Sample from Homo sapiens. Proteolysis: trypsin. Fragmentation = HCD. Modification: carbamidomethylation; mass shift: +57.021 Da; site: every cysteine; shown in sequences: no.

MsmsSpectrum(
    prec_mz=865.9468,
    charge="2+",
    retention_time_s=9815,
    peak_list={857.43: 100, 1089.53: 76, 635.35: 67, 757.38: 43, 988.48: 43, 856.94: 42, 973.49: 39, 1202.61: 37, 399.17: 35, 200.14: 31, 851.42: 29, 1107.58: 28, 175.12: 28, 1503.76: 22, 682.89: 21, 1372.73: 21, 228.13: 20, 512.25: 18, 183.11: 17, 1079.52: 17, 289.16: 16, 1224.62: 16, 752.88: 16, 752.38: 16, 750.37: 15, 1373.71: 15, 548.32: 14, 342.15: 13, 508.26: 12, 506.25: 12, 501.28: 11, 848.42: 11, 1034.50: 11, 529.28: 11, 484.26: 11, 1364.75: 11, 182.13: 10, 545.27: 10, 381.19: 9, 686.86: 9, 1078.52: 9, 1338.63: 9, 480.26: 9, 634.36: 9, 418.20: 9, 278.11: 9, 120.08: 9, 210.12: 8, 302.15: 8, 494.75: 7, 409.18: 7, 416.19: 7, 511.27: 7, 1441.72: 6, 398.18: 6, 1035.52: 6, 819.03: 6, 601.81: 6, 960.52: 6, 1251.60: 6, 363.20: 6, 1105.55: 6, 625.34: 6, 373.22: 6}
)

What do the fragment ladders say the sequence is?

The precursor sits at m/z 865.9468 with charge 2+, so the neutral mass is 1729.879 Da.

y series, C-terminal residue first, counted from water plus a proton (19.018):
y1 175.12: +156.10 = R
y? 548.32: +373.20 = an open gap
y? 635.35: +87.03 = S
y? 750.37: +115.02 = D
y? 851.42: +101.05 = T
y? 988.48: +137.06 = H
y? 1089.53: +101.05 = T
y? 1202.61: +113.08 = L/I
y? 1372.73: +170.12 = possibly A + V, or G + L/I (order not shown)
y? 1503.76: +131.03 = M
What remains between the final y ion and the whole peptide (MH+)? 227.13 = possibly A + R, or L/I + N, or Q + V (order not shown)

b-ion ladder, read starting at the N-terminus, from a single proton (1.007):
b2 228.13: +227.12 = possibly A + R, or L/I + N, or Q + V (order not shown)
b4 416.19: +188.06 = possibly G + M, or S + T (order not shown)
b5 529.28: +113.09 = L/I

From b 416.19, y 1372.73 and the neutral mass: 57.03 = G

Reading, N- to C-terminus: [227.12]MGLLTHTDS[373.20]R (unresolved stretches are given as masses). L is written for L/I.

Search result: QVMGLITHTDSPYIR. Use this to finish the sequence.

QV weighs 227.127, for the gap of 227.12.
PYI weighs 373.200, for the gap of 373.20.
Total: 1729.882 Da calculated, 1729.879 Da from the precursor.

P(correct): 0.99
Labelled peaks: 857.43 -> p-NH3 2+, 1089.53 -> y9, 635.35 -> y5, 988.48 -> y8, 856.94 -> p-H2O 2+, 1202.61 -> y10, 399.17 -> b4-NH3, 200.14 -> a2, 851.42 -> y7, 175.12 -> y1, 1503.76 -> y13, 1372.73 -> y12, 228.13 -> b2, 512.25 -> b5-NH3, 1079.52 -> b10-NH3, 752.88 -> y13 2+ iso1, 752.38 -> y13 2+, 750.37 -> y6, 548.32 -> y4, 342.15 -> b3-NH3, 501.28 -> a5, 529.28 -> b5, 545.27 -> y9 2+, 686.86 -> y12 2+, 1078.52 -> b10-H2O, 210.12 -> b2-H2O, 302.15 -> internal MGL, 494.75 -> y8 2+, 416.19 -> b4, 511.27 -> b5-H2O, 398.18 -> b4-H2O, 601.81 -> y10 2+, 625.34 -> b6-NH3